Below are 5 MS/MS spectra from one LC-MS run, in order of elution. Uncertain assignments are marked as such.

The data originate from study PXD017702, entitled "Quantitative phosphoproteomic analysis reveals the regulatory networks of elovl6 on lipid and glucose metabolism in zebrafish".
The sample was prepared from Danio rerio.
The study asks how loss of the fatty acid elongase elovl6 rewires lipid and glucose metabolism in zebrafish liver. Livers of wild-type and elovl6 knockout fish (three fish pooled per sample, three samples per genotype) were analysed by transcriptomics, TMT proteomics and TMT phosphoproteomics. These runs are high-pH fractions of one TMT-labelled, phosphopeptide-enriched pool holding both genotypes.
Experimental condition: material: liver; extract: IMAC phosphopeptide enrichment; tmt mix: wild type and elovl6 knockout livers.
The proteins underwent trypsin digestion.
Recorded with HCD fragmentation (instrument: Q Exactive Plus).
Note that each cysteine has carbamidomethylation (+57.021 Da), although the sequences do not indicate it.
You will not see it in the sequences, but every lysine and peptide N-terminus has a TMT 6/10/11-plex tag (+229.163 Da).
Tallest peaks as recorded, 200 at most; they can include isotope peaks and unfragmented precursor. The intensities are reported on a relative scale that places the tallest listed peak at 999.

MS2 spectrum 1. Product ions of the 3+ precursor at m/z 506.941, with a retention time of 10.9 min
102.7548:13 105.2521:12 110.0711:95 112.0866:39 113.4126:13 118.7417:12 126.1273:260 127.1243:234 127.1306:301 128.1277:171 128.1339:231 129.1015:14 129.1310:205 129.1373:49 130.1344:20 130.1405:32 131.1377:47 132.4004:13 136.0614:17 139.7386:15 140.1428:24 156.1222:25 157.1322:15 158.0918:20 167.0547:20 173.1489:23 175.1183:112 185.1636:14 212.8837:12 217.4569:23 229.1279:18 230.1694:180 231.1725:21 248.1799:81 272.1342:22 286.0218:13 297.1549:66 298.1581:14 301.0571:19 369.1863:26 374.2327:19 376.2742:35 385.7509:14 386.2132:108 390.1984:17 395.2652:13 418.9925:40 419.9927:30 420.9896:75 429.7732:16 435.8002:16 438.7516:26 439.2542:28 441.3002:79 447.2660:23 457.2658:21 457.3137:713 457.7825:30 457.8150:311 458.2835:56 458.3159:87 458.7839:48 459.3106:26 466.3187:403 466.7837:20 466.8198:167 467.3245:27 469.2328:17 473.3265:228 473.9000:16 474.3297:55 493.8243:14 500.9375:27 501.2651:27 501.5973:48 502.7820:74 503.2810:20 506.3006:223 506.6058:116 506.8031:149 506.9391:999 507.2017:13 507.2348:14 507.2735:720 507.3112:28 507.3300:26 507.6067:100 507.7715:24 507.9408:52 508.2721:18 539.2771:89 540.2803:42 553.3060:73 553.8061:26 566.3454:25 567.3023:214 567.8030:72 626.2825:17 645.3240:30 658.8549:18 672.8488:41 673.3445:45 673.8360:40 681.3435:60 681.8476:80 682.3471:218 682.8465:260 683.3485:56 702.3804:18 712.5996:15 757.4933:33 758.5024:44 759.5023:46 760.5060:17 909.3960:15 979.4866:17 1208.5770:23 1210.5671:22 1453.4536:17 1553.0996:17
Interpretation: CKEQEPNR (near certain, 99%)
Bonds covered: 6 of 7
Peak annotations:
112.0866	imm. R-NH3
126.1273	reporter ion
127.1243	reporter ion
127.1306	reporter ion
128.1277	reporter ion
128.1339	reporter ion
129.1310	reporter ion
129.1373	reporter ion
130.1344	reporter ion
130.1405	reporter ion
131.1377	reporter ion
158.0918	y1-NH3
175.1183	y1
230.1694	tag ion
231.1725	tag ion M+1
272.1342	y2-NH3
369.1863	y3-NH3
374.2327	b2 2+
386.2132	y3
390.1984	b1
438.7516	b3 2+
439.2542	b3 2+ M+1
500.9375	p-H2O 3+
501.2651	p-NH3 3+
501.5973	p-NH3 3+ M+1
502.7820	b4 2+
503.2810	b4 2+ M+1
506.9391	p 3+
507.2735	p 3+ M+1
507.6067	p 3+ M+2
507.9408	p 3+ M+3
567.3023	b5 2+
567.8030	b5 2+ M+1
626.2825	y5-NH3
672.8488	b7 2+
673.3445	b7 2+ M+1

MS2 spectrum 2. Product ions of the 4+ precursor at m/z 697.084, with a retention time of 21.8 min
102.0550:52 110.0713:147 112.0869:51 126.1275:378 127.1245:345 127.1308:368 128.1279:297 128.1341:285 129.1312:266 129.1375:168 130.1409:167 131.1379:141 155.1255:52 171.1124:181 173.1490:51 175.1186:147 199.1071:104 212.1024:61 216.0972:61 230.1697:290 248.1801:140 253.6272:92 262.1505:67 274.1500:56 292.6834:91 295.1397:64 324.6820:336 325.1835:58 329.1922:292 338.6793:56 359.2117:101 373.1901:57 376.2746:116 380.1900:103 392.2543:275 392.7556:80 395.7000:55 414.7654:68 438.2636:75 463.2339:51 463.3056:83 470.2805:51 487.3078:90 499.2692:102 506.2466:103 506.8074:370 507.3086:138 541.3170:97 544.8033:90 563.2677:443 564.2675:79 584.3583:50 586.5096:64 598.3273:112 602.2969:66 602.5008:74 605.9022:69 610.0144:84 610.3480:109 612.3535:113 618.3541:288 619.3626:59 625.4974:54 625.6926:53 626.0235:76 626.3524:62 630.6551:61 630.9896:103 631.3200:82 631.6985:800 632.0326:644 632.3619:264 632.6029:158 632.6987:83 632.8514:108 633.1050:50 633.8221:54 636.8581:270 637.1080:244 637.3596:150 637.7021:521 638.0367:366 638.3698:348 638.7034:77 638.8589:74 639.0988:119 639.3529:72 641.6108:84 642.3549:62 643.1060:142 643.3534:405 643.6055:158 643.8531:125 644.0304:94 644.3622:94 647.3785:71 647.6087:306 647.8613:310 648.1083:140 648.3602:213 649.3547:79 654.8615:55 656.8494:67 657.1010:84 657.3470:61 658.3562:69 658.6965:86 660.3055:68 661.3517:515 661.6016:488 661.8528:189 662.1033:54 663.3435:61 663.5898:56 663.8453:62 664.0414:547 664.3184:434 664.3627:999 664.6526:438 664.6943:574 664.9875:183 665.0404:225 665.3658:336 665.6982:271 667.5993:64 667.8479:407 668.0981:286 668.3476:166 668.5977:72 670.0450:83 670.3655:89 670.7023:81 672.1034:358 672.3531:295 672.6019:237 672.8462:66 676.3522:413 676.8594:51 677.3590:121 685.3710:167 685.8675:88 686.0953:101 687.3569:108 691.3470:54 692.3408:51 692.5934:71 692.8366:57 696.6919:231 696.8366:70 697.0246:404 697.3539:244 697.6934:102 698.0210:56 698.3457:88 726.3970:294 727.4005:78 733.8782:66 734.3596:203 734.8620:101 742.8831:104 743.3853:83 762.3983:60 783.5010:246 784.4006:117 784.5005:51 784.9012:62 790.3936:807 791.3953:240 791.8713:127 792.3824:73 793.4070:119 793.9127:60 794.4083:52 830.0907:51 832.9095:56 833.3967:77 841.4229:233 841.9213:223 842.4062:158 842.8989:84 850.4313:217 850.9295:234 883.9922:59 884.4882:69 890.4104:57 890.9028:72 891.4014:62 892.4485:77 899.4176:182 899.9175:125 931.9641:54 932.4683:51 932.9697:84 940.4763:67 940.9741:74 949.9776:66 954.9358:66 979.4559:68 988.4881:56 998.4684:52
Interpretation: EM[Oxidation]GINPTNTDSNTQSS[Phospho]PKPGR (likely, 70%); alternatively EM[Oxidation]GINPTNTDSNTQS[Phospho]SPKPGR (long shot, 20%); alternatively EM[Oxidation]GINPTNTDSNT[Phospho]QSSPKPGR (long shot, 5%)
The peaks do not settle the modification site.
Peak annotations, taking the likeliest candidate:
102.0550	imm. E
112.0869	imm. R-NH3
126.1275	reporter ion
127.1245	reporter ion
127.1308	reporter ion
128.1279	reporter ion
128.1341	reporter ion
129.1312	reporter ion
129.1375	reporter ion
130.1409	reporter ion
131.1379	reporter ion
175.1186	y1
230.1697	tag ion
325.1835	int(INP)
329.1922	y3
359.2117	b1
392.2543	y5 2+
392.7556	y5 2+ M+1
470.2805	y7-H3PO4 2+
499.2692	b3-CH4SO
506.2466	b2
563.2677	b3
564.2675	b3 M+1
612.3535	b4-CH4SO
633.8221	y9 2+
648.3602	a4
676.3522	b4
677.3590	b4 M+1
685.3710	y11-H3PO4 2+
685.8675	y11-H3PO4 2+ M+1
726.3970	b5-CH4SO
727.4005	b5-CH4SO M+1
734.3596	y11 2+
734.8620	y11 2+ M+1
742.8831	y12-H3PO4 2+
743.3853	y12-H3PO4 2+ M+1
762.3983	a5
783.5010	y5
784.5005	y5 M+1
790.3936	b5
791.3953	b5 M+1
791.8713	y12 2+
793.4070	y13-H3PO4 2+
793.9127	y13-H3PO4 2+ M+1
794.4083	y13-H3PO4 2+ M+2
833.3967	y13-H2O 2+
850.4313	y14-H3PO4 2+
850.9295	y14-H3PO4 2+ M+1
890.4104	y14-H2O 2+
890.9028	y14-NH3 2+
891.4014	y14-NH3 2+ M+1
899.4176	y14 2+
899.9175	y14 2+ M+1
988.4881	b7
998.4684	y16 2+

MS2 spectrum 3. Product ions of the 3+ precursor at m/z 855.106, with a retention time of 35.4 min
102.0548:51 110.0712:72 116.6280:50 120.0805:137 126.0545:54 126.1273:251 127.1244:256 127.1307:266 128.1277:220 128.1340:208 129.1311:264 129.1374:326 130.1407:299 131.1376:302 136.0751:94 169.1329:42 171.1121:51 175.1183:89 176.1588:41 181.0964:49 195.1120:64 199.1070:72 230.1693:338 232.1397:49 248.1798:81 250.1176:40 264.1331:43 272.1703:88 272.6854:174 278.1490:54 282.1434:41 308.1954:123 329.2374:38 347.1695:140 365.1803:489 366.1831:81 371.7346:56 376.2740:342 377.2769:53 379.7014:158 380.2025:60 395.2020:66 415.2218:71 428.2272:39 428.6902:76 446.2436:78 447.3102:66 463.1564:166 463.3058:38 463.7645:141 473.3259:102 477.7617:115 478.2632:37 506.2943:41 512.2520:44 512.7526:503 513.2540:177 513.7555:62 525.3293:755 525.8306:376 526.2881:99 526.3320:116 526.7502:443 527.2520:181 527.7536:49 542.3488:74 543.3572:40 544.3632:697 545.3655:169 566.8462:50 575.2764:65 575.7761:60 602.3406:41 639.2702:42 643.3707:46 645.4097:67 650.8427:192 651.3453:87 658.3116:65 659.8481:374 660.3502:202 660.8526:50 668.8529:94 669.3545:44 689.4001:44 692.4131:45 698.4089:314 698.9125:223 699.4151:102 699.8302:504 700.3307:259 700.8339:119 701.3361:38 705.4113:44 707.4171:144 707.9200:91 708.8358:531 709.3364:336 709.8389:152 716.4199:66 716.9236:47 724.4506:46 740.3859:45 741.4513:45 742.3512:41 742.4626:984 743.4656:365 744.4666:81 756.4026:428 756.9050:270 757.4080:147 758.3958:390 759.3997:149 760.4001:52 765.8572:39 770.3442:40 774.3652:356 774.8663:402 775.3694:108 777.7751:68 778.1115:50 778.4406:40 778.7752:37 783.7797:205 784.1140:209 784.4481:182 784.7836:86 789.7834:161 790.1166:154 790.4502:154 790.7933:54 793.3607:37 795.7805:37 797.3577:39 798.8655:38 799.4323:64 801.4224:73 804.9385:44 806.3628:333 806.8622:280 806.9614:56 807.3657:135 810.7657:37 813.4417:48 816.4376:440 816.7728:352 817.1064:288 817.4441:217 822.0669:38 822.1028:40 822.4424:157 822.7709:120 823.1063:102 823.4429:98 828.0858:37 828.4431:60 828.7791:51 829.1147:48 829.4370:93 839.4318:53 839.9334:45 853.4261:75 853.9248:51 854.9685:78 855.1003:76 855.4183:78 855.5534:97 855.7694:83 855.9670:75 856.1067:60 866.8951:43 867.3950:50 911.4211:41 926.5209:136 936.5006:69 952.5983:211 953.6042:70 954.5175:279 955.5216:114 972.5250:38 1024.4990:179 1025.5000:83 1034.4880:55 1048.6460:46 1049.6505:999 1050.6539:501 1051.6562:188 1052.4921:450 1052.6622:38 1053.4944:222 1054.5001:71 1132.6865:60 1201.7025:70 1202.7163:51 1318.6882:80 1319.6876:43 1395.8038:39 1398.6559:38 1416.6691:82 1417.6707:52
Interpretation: TDRSS[Phospho]PVPPST[Phospho]PPLPTPAK (toss-up, 45%); alternatively TDRSS[Phospho]PVPPS[Phospho]TPPLPTPAK (toss-up, 45%); alternatively TDRS[Phospho]SPVPPST[Phospho]PPLPTPAK (long shot, 5%); alternatively TDRS[Phospho]SPVPPS[Phospho]TPPLPTPAK (long shot, 5%)
The peaks do not settle the modification site.
Peak annotations, taking the likeliest candidate:
126.1273	reporter ion
127.1244	reporter ion
127.1307	reporter ion
128.1277	reporter ion
128.1340	reporter ion
129.1311	reporter ion
129.1374	reporter ion
130.1407	reporter ion
131.1376	reporter ion
171.1121	int(PT-CO)
181.0964	int(PT-H2O)
195.1120	int(PP)
199.1070	int(PT)
230.1693	tag ion
264.1331	int(PPS-H2O)
272.6854	y3 2+
282.1434	int(PPS)
308.1954	int(PPL)
371.7346	y5 2+
376.2740	y1
377.2769	y1 M+1
379.7014	b5-H3PO4 2+
380.2025	b5-H3PO4 2+ M+1
428.6902	b5 2+
446.2436	b2
447.3102	y2
463.1564	int(PPST[Phospho])
477.7617	b7-H3PO4 2+
478.2632	int(PVPPS)
506.2943	int(PPLPT)
525.3293	y8 2+
525.8306	y8 2+ M+1
526.2881	b8-H3PO4 2+
526.3320	y8 2+ M+2
526.7502	b7 2+
527.2520	b7 2+ M+1
527.7536	b7 2+ M+2
544.3632	y3
545.3655	y3 M+1
566.8462	y9-H3PO4 2+
575.2764	b8 2+
575.7761	b8 2+ M+1
602.3406	b3
645.4097	y4
650.8427	y10-NH3 2+
651.3453	y10-NH3 2+ M+1
658.3116	b10-H2O 2+
707.4171	y12-H3PO4 2+
707.9200	y12-H3PO4 2+ M+1
708.8358	b11-H3PO4 2+
709.3364	b11-H3PO4 2+ M+1
709.8389	b11-H3PO4 2+ M+2
724.4506	y5-H2O
742.4626	y5
743.4656	y5 M+1
744.4666	y5 M+2
756.4026	y12 2+
756.9050	y12 2+ M+1
757.4080	y12 2+ M+2
758.3958	b5-H3PO4
759.3997	b5-H3PO4 M+1
760.4001	b5-H3PO4 M+2
822.4424	p-H3PO4 3+
822.7709	p-H3PO4 3+ M+1
823.1063	p-H3PO4 3+ M+2
823.4429	p-H3PO4 3+ M+3
855.1003	p 3+
911.4211	b14 2+
952.5983	y7
953.6042	y7 M+1
954.5175	b7-H3PO4
955.5216	b7-H3PO4 M+1
1024.4990	a7
1025.5000	a7 M+1
1034.4880	b7-H2O
1049.6505	y8
1050.6539	y8 M+1
1051.6562	y8 M+2
1052.4921	b7
1052.6622	y8 M+3
1053.4944	b7 M+1
1054.5001	b7 M+2
1132.6865	y9-H3PO4
1416.6691	b11-H3PO4
1417.6707	b11-H3PO4 M+1

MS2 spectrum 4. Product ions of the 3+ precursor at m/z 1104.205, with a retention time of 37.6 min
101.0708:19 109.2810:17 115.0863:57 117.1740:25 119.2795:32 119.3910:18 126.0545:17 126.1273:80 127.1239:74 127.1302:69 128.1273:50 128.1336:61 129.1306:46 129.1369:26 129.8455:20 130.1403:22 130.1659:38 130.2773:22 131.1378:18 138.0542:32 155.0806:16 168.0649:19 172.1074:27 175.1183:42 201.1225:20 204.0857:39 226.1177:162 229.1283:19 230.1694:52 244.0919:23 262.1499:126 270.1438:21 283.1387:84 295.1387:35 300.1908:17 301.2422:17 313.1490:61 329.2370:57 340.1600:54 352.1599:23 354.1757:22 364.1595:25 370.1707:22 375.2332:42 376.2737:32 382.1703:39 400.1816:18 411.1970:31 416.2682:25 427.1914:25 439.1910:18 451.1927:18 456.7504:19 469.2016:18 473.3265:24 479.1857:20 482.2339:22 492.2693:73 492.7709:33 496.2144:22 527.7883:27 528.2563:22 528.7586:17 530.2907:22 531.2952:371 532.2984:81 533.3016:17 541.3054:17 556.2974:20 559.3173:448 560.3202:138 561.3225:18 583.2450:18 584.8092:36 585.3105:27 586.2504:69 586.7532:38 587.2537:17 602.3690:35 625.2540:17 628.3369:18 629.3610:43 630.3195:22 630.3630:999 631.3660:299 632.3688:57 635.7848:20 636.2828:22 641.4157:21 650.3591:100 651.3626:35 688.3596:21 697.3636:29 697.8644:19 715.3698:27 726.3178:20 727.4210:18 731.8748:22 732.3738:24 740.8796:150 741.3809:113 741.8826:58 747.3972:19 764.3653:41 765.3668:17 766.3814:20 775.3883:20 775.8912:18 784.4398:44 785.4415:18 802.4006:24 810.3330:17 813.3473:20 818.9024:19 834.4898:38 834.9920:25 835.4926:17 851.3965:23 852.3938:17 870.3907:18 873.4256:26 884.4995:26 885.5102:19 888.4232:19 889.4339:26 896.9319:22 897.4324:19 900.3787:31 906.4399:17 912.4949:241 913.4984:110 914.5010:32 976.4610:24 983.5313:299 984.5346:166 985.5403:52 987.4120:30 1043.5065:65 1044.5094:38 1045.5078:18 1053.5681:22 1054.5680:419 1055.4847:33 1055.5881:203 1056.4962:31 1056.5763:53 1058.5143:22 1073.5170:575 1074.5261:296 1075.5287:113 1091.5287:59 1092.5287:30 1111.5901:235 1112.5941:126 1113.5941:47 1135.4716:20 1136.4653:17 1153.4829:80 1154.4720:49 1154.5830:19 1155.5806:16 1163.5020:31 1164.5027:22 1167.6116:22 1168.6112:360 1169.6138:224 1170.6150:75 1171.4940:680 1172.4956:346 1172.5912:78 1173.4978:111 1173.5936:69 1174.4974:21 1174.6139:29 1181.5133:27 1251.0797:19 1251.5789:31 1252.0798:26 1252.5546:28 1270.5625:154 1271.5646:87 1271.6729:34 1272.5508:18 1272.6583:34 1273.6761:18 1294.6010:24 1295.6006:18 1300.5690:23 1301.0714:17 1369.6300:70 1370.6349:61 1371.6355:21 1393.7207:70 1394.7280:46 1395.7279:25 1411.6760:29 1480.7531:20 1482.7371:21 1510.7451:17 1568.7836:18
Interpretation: VSDVPGQAAGGPQSSSSSLVVPSSSSS[Phospho]PSLSR (very likely, 85%); alternatively VSDVPGQAAGGPQSSSSSLVVPSSSS[Phospho]SPSLSR (long shot, 10%)
The peaks do not settle the modification site.
Bonds covered: 24 of 31
Peak annotations, taking the likeliest candidate:
101.0708	imm. Q
126.1273	reporter ion
127.1239	reporter ion
127.1302	reporter ion
128.1273	reporter ion
128.1336	reporter ion
129.1306	reporter ion
129.1369	reporter ion
130.1403	reporter ion
131.1378	reporter ion
155.0806	int(PG)
175.1183	y1
201.1225	int(SL)
226.1177	int(PQ)
230.1694	tag ion
262.1499	y2
283.1387	int(PGQ)
295.1387	int(PQS-H2O)
300.1908	int(SLV)
301.2422	a1
313.1490	int(PQS)
329.2370	b1
340.1600	int(GGPQ)
354.1757	int(PGQA)
370.1707	int(GPQS)
375.2332	y3
400.1816	int(PQSS)
416.2682	b2
482.2339	int(PGQAAG)
531.2952	b3
532.2984	b3 M+1
533.3016	b3 M+2
541.3054	y5-H2O
559.3173	y5
560.3202	y5 M+1
561.3225	y5 M+2
586.2504	y11 2+
586.7532	y11 2+ M+1
587.2537	y11 2+ M+2
602.3690	a4
628.3369	y6-H3PO4
630.3630	b4
631.3660	b4 M+1
632.3688	b4 M+2
635.7848	y12 2+
636.2828	y12 2+ M+1
715.3698	y7-H3PO4
726.3178	y6
727.4210	b5
784.4398	b6
785.4415	b6 M+1
802.4006	y8-H3PO4
813.3473	y7
884.4995	a7
885.5102	a7 M+1
889.4339	y9-H3PO4
900.3787	y8
912.4949	b7
913.4984	b7 M+1
914.5010	b7 M+2
976.4610	y10-H3PO4
983.5313	b8
984.5346	b8 M+1
985.5403	b8 M+2
987.4120	y9
1054.5680	b9
1073.5170	y11-H3PO4
1074.5261	y11-H3PO4 M+1
1075.5287	y11-H3PO4 M+2
1111.5901	b10
1112.5941	b10 M+1
1113.5941	b10 M+2
1153.4829	y11-H2O
1154.4720	y11-NH3
1168.6112	b11
1169.6138	b11 M+1
1170.6150	b11 M+2
1171.4940	y11
1172.4956	y11 M+1
1172.5912	y12-H3PO4
1173.4978	y11 M+2
1173.5936	y12-H3PO4 M+1
1174.4974	y11 M+3
1252.5546	y12-H2O
1270.5625	y12
1271.5646	y12 M+1
1369.6300	y13
1370.6349	y13 M+1
1371.6355	y13 M+2
1393.7207	b13
1394.7280	b13 M+1
1395.7279	b13 M+2
1480.7531	b14

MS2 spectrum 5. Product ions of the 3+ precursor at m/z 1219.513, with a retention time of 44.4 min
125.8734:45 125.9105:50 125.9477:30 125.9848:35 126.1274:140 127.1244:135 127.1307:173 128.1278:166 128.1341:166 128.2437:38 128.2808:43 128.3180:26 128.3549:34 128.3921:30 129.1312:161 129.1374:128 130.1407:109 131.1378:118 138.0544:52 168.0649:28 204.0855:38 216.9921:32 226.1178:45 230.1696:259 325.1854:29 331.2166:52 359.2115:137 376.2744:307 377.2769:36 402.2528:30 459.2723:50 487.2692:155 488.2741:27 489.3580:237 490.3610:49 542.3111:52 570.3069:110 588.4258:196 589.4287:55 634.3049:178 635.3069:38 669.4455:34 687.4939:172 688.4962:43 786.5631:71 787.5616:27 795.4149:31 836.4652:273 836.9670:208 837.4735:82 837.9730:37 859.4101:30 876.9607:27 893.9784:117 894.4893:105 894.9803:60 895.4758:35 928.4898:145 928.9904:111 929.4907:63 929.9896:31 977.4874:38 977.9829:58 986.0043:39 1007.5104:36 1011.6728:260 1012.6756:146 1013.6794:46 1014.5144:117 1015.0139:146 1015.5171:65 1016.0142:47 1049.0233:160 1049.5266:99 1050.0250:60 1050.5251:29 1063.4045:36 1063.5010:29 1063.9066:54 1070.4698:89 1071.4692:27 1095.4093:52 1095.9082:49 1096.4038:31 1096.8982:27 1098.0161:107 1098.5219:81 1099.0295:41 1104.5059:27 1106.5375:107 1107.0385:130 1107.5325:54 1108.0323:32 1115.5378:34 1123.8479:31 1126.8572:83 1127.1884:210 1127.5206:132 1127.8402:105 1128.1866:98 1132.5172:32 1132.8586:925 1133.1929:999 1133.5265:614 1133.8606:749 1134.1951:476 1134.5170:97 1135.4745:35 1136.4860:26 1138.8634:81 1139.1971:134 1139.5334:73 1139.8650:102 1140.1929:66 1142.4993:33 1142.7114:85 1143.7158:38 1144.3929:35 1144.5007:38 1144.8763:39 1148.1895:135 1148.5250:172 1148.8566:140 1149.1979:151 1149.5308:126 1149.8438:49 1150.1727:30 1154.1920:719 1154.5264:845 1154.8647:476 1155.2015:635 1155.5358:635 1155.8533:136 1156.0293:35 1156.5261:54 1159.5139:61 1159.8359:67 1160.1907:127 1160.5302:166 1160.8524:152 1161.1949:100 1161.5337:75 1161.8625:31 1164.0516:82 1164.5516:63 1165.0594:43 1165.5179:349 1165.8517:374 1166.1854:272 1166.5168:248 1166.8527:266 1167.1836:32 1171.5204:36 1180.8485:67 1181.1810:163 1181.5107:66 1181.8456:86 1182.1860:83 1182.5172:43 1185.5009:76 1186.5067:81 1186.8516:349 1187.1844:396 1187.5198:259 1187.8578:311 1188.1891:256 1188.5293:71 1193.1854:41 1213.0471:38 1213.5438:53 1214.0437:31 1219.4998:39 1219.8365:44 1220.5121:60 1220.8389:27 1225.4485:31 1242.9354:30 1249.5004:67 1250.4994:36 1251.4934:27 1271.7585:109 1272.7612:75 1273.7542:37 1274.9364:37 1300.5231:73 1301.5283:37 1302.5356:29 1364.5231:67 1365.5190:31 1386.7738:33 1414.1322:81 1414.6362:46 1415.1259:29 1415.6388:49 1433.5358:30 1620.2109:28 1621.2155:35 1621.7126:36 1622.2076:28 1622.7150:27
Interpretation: EQM[Oxidation]PQCDDDS[Phospho]GDS[Phospho]DREDEMPQVVVLK (near certain, 99%)
Bonds covered: 18 of 25
Peak annotations:
126.1274	reporter ion
127.1244	reporter ion
127.1307	reporter ion
128.1278	reporter ion
128.1341	reporter ion
129.1312	reporter ion
129.1374	reporter ion
130.1407	reporter ion
131.1378	reporter ion
230.1696	tag ion
325.1854	int(PQV)
331.2166	a1
359.2115	b1
376.2744	y1
377.2769	y1 M+1
459.2723	a2
487.2692	b2
488.2741	b2 M+1
489.3580	y2
490.3610	y2 M+1
570.3069	b3-CH4SO
588.4258	y3
589.4287	y3 M+1
634.3049	b3
635.3069	b3 M+1
687.4939	y4
688.4962	y4 M+1
786.5631	y5
787.5616	y5 M+1
795.4149	b5-CH4SO
836.4652	y12 2+
836.9670	y12 2+ M+1
837.4735	y12 2+ M+2
837.9730	y12 2+ M+3
859.4101	b5
893.9784	y13 2+
928.4898	y14-H3PO4 2+
928.9904	y14-H3PO4 2+ M+1
929.4907	y14-H3PO4 2+ M+2
929.9896	y14-H3PO4 2+ M+3
986.0043	y15-H3PO4 2+
1011.6728	y7
1012.6756	y7 M+1
1013.6794	y7 M+2
1014.5144	y16-H3PO4 2+
1015.0139	y16-H3PO4 2+ M+1
1015.5171	y16-H3PO4 2+ M+2
1016.0142	y16-H3PO4 2+ M+3
1063.5010	y16 2+
1070.4698	b7-CH4SO
1071.4692	b7-CH4SO M+1
1098.0161	y17-H3PO4 2+
1098.5219	y17-H3PO4 2+ M+1
1099.0295	y17-H3PO4 2+ M+2
1126.8572	b16-H2O 2+
1142.7114	y8
1143.7158	y8 M+1
1144.3929	b17-H3PO4 2+
1185.5009	b8-CH4SO
1186.5067	b8-CH4SO M+1
1186.8516	p-H3PO4 3+
1187.1844	p-H3PO4 3+ M+1
1187.5198	p-H3PO4 3+ M+2
1187.8578	p-H3PO4 3+ M+3
1213.0471	y19-H3PO4 2+
1213.5438	y19-H3PO4 2+ M+1
1214.0437	y19-H3PO4 2+ M+2
1249.5004	b8
1250.4994	b8 M+1
1251.4934	b8 M+2
1271.7585	y9
1272.7612	y9 M+1
1273.7542	y9 M+2
1300.5231	b9-CH4SO
1301.5283	b9-CH4SO M+1
1302.5356	b9-CH4SO M+2
1364.5231	b9
1365.5190	b9 M+1
1386.7738	y10
1433.5358	b10-H3PO4